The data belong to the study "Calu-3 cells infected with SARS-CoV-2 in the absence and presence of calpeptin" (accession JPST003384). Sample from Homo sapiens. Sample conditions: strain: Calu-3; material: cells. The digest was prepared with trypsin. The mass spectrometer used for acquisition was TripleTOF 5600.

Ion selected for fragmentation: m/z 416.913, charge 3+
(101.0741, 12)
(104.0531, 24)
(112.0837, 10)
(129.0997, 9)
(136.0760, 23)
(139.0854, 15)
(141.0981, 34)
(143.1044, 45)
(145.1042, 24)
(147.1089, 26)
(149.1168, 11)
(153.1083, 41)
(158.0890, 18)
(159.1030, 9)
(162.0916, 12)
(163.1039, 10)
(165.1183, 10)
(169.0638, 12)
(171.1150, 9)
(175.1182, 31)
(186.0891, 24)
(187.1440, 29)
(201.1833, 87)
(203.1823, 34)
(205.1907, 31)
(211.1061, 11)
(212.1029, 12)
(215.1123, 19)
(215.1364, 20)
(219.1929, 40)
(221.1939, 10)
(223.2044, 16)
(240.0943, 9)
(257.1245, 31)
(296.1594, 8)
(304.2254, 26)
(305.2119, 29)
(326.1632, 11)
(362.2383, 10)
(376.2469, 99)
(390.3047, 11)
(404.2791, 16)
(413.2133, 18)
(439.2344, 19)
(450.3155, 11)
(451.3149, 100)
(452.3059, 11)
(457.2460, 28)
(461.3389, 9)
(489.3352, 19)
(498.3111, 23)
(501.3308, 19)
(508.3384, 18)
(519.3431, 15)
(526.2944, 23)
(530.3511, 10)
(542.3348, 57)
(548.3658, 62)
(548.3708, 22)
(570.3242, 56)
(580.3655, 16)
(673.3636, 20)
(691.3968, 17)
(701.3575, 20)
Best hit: (+304.21)-ALSSPGSLGR
Certainty: very weak
Alternatives: none close
Precursor neutral mass: 1247.717 Da
Ions assigned: 175.12 [y1+]; 215.11 [y2-NH3+]; 305.21 [intact tag]; 376.25 [b1+]; 461.34 [a2+]; 489.34 [b2+]; 548.37 [a3+]; 673.36 [y7+]